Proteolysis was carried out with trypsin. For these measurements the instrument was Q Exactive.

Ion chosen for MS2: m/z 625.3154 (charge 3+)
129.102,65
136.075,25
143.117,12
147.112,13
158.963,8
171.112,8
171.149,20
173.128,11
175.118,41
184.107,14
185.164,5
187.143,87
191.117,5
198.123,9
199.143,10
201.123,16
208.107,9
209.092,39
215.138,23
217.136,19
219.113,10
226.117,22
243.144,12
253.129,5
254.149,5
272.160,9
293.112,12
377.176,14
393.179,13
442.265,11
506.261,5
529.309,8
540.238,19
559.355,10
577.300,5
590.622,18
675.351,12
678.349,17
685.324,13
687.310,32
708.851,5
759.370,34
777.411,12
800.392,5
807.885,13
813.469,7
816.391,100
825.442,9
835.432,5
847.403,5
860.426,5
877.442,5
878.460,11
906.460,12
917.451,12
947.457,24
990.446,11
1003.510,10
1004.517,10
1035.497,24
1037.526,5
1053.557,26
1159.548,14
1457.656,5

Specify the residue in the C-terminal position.
The residue is arginine (R).

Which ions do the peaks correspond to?
136.075 -> immonium Y, 175.118 -> y1, 226.117 -> b2-NH3, 243.144 -> b2, 377.176 -> y3, 540.238 -> y4, 687.310 -> y5, 708.851 -> y11++, 759.370 -> y12++, 800.392 -> y6, 807.885 -> y13-NH3++, 816.391 -> y13++, 947.457 -> y7, 1159.548 -> y9

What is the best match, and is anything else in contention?
NKNTTRPDFIFYSDR (strong)

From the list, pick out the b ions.
b2.

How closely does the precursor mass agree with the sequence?
Calculated m/z 625.3112 implies an error of +6.7 ppm.

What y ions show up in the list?
y1, y3, y4, y5, y6, y7, y9, y11, y12 and y13.